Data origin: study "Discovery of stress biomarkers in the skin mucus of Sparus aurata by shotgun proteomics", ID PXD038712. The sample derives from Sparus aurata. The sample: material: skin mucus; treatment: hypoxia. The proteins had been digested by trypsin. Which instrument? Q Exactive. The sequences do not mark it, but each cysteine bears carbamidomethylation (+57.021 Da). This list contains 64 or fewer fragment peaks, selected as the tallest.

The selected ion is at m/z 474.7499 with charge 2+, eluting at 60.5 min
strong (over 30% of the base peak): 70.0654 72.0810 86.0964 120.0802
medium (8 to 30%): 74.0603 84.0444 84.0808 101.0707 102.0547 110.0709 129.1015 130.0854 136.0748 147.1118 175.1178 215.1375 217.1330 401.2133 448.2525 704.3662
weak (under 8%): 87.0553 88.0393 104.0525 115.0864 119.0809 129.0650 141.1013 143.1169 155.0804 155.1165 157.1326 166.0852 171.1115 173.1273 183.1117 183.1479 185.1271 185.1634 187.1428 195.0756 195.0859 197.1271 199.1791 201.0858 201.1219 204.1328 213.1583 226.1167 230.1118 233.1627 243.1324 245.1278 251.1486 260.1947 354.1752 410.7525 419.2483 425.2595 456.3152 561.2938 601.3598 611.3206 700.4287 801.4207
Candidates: {"FPGAQPFGK": "98%"}
PTMs: none; Monoisotopic mass: 947.4865 Da; Cleavages seen: 5 of 8; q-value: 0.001; Source protein: G domain-containing protein (ifi44g, A0A671V6D9); Protein's organism: Sparus aurata; Peptide ends: one end was not made by the enzyme; Order taken from the database: G3-Q5, P6-F7
Ion assignments: 70.0654 [imm(P)], 120.0802 [imm(F)], 401.2133 [y8^2], 129.1015 [y1-18], 84.0808 [imm(K-17)], 147.1118 [y1], 448.2525 [y4], 84.0444 [imm(Q-17)], 704.3662 [y7], 101.0707 [imm(Q)], 217.1330 [a2], 130.0854 [y1-17], 204.1328 [y2], 354.1752 [internal PGAQ], 226.1167 [internal PGA], 801.4207 [y8], 245.1278 [b2]